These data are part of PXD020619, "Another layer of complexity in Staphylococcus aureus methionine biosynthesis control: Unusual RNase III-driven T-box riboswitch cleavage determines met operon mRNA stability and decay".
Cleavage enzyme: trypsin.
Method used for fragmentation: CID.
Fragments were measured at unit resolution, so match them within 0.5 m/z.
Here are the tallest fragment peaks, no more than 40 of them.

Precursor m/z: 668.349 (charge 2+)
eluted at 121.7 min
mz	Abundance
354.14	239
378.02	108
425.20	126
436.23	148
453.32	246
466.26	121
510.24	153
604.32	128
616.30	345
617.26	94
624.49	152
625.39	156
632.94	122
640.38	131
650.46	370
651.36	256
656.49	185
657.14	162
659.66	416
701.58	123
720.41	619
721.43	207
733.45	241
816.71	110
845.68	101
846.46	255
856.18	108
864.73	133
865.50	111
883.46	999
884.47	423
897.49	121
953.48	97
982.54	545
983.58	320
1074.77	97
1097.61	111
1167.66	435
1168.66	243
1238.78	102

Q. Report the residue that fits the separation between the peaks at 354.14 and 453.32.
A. The two peaks differ by 99.18; this matches valine (V), residue mass 99.07.

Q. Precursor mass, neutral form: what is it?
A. The calculation (m/z − 1.00728) × 2 returns 1334.683 Da.

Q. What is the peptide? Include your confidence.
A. PAGQVYPIAYEK - very strong

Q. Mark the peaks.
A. {"b4": 354.14, "a5": 425.20, "b5-NH3": 436.23, "b5": 453.32, "y4": 510.24, "b6": 616.30, "b6 isotope": 617.26, "prec-H2O^2+": 659.66, "y6": 720.41, "y6 isotope": 721.43, "y7": 883.46, "y7 isotope": 884.47, "b9": 897.49, "y8": 982.54, "y8 isotope": 983.58, "y10": 1167.66, "y10 isotope": 1168.66, "y11": 1238.78}